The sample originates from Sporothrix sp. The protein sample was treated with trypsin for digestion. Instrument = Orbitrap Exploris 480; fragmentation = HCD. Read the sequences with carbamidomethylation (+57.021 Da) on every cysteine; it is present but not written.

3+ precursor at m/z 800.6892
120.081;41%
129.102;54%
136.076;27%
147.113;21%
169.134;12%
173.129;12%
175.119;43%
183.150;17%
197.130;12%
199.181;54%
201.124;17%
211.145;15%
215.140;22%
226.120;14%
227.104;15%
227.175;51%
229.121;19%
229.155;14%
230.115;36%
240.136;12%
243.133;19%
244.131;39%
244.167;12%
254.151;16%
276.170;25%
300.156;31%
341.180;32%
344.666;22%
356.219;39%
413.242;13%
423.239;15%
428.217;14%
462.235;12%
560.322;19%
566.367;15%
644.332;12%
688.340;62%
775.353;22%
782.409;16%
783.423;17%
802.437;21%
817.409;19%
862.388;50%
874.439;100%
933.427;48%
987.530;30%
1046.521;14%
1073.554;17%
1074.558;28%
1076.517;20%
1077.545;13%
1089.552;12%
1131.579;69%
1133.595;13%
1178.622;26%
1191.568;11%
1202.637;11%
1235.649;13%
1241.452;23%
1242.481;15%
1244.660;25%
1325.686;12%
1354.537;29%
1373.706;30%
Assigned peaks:
y(1): 175.12
y(6)(2+): 344.67
y(4): 462.24
y(7): 775.35
y(8): 862.39
y(9): 933.43
y(10): 1046.52
b(12): 1241.45
b(13): 1354.54
Likeliest peptide: DGGGTDDEHLDELLASSPEASER
Certainty: 0.90
PTMs: none
Mass error: +4.0 ppm
Intensity explained: 16%
Bonds covered: 8 of 22
Observed mass: 2399.046 Da
Stretches of unproven order: D1-E12, P18-E19, A20-E22
Likely co-fragmented peptide: IIELGSLGEGAGGAVTR, charge 2, m/z 800.44; its peaks: b(2) 227.18, b(3) 356.22, y(10) 874.44, y(12) 1074.56, y(13) 1131.58, y(14) 1244.66, y(15) 1373.71